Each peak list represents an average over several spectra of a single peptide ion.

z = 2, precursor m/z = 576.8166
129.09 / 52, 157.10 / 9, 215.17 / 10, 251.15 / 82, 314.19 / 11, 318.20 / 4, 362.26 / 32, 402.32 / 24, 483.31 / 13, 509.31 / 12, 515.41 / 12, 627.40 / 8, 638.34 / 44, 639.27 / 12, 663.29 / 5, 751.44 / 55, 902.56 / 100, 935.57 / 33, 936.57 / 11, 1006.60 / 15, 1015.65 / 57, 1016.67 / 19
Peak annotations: {"402.32": "y4", "515.41": "y5", "902.56": "y8", "1015.65": "y9", "251.15": "b2", "509.31": "b4", "638.34": "b5", "751.44": "b6", "935.57": "b8", "1006.60": "b9", "129.09": "y1-H2O", "627.40": "y6-NH3", "362.26": "b3-H2O", "639.27": "b5+i", "936.57": "b8+i", "1016.67": "y9+i"}
Plausible peptides:
1) HLEEELALAK [0.99]
Modifications: none
Elemental formula: C51H85N13O17
Calculated monoisotopic mass: 1151.6186 Da
Explained intensity: 91%
Cleavages seen: 7 of 9

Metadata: Sample species: Zea mays. MS2 fragmentation method: HCD. Fragment m/z values are accurate only to about 0.5.